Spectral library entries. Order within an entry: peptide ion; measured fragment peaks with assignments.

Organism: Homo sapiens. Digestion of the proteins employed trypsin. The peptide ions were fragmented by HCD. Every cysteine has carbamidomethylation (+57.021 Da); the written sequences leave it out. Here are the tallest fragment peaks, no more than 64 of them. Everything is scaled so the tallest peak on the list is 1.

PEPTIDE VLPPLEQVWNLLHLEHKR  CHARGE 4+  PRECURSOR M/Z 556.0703
101.071, 0.03 "imm Q"; 110.072, 0.11 "imm H"; 120.081, 0.04; 126.055, 0.02; 130.065, 0.15; 132.081, 0.03; 136.076, 0.11; 159.092, 0.32 "imm W";
175.120, 0.16 "y1"; 183.149, 0.05 "internal LP-CO"; 185.165, 0.62 "a2"; 187.086, 0.08; 211.144, 0.04 "internal LP"; 213.160, 0.26 "b2"; 220.639, 0.03 "y3++"; 279.986, 0.02;
301.130, 0.03 "internal WN"; 308.197, 0.04 "internal LPP"; 410.232, 0.13 "y6++"; 410.732, 0.15; 417.217, 0.03; 437.239, 0.13 "internal PPLE"; 443.578, 0.04; 454.266, 0.04;
466.775, 0.11 "y7++"; 499.024, 0.03; 499.272, 0.03; 523.316, 0.12 "y8++"; 523.818, 0.13 "y8++ isotope"; 534.764, 0.02; 550.090, 0.03; 565.297, 0.26 "internal PPLEQ";
569.317, 0.09 "y4"; 571.831, 0.04 "y9-NH3++"; 574.687, 0.05; 580.340, 0.33 "y9++"; 638.017, 0.05 "y15+++"; 638.358, 0.12; 664.366, 0.35 "y10-H2O++"; 670.375, 1.00 "y16+++";
673.377, 0.35 "y10++"; 673.881, 0.36 "y10++ isotope"; 682.406, 0.17 "y5"; 722.909, 0.13 "y11++"; 778.437, 0.05 "y12-NH3++"; 785.416, 0.03; 819.460, 0.17 "y6"; 850.431, 0.04;
851.471, 0.03 "y13++"; 851.957, 0.05; 864.881, 0.03; 932.530, 0.03; 943.287, 0.03; 956.532, 0.04 "y15++"; 964.477, 0.04; 2030.666, 0.03;
2146.719, 0.03
Estimated probability: 99%

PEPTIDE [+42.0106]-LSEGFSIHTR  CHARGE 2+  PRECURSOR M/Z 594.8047
101.071, 0.17; 102.055, 0.05 "imm E"; 110.071, 0.05 "imm H"; 110.096, 0.07; 120.081, 0.32 "imm F"; 128.107, 1.00 "a1"; 129.102, 0.13; 147.113, 0.11;
169.134, 0.08; 173.093, 0.07; 173.129, 0.16; 175.119, 0.30 "y1"; 183.112, 0.05; 185.166, 0.05; 186.086, 0.07; 197.129, 0.12;
201.123, 0.08; 204.135, 0.08; 207.112, 0.10; 215.139, 0.32 "a2"; 216.098, 0.10; 225.124, 0.30 "b2-H2O"; 230.049, 0.07; 233.164, 0.09;
240.133, 0.05; 243.134, 0.15 "b2"; 273.118, 0.09; 276.167, 0.07 "y2"; 285.157, 0.07; 290.147, 0.05; 311.176, 0.06; 344.192, 0.06;
372.184, 0.05; 386.203, 0.08; 389.213, 0.13; 409.008, 0.05; 413.224, 0.21 "y3"; 429.199, 0.07 "b4"; 464.735, 0.06 "y8-H2O++"; 484.780, 0.24;
488.281, 0.27; 493.390, 0.05; 526.306, 0.06 "y4"; 582.272, 0.10; 585.805, 0.05 "parent-H2O++"; 601.368, 0.20; 613.340, 0.34 "y5"; 702.415, 0.72;
732.395, 0.07; 760.411, 0.23 "y6"; 801.483, 0.18; 817.431, 0.63 "y7"; 839.293, 0.08; 858.504, 0.92; 902.446, 0.05; 927.429, 0.06;
928.460, 0.10 "y8-H2O"; 930.438, 0.05; 946.475, 0.58 "y8"; 969.538, 0.12; 986.559, 0.26; 1015.490, 0.09 "y9-H2O"; 1033.508, 0.68 "y9"; 1073.593, 0.17
Estimated probability: 99%